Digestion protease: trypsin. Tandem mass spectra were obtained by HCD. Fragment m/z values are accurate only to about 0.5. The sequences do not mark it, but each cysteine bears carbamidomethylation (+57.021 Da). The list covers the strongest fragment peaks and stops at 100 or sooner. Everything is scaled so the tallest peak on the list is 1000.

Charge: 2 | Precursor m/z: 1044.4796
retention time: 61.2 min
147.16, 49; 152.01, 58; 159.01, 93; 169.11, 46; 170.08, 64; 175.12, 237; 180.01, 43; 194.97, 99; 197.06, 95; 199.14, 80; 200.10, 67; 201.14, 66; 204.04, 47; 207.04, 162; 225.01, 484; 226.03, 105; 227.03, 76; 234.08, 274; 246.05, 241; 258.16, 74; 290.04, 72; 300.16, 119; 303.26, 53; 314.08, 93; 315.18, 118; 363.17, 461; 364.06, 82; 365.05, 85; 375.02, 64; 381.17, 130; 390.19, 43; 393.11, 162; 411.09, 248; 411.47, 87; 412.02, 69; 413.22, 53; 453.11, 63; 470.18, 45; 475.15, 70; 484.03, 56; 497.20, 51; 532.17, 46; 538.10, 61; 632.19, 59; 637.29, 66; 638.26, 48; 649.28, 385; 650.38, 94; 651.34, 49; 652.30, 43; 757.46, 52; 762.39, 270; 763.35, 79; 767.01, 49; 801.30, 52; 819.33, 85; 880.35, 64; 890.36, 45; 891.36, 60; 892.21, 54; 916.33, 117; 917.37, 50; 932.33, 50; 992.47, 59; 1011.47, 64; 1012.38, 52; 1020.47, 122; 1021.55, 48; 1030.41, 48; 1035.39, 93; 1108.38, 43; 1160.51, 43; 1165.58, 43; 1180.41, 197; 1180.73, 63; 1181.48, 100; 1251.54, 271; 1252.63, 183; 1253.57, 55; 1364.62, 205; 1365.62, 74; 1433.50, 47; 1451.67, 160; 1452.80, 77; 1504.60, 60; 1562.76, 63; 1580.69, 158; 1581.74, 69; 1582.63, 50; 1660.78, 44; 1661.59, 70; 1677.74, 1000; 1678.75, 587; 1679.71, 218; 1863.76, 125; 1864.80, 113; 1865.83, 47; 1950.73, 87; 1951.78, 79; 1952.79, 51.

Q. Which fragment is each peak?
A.
m/z 175.12: y1 +R
m/z 290.04: y2 +D
m/z 453.11: y3 +Y
m/z 649.28: y5 +PV
m/z 762.39: y6 +L
m/z 1020.47: y8 +EE
m/z 1180.41: y9 +C
m/z 1251.54: y10 +A
m/z 1364.62: y11 +L
m/z 1451.67: y12 +S
m/z 1580.69: y13 +E
m/z 1677.74: y14 +P
m/z 1863.76: y15 +W
m/z 932.33: y15++
m/z 1950.73: y16 +S
m/z 225.01: b2 +HS
m/z 411.09: b3 +W
m/z 637.29: b5 +PE
m/z 632.19: y5-NH3
m/z 1562.76: y13-H2O
m/z 1660.78: y14-NH3
m/z 207.04: b2-H2O
m/z 393.11: b3-H2O
m/z 819.33: b7-H2O
m/z 890.36: b8-H2O
m/z 197.06: a2
m/z 880.35: a8
m/z 1035.39: precursor-H2O++
m/z 159.01: Imm-W
m/z 650.38: y5 M+1
m/z 763.35: y6 M+1
m/z 1021.55: y8 M+1
m/z 1252.63: y10 M+1
m/z 1365.62: y11 M+1
m/z 1452.80: y12 M+1
m/z 1581.74: y13 M+1
m/z 1678.75: y14 M+1
m/z 1864.80: y15 M+1
m/z 1951.78: y16 M+1

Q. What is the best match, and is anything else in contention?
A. HSWPESLACEELPVYDR [99%]

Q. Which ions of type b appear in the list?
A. b2, b3 and b5.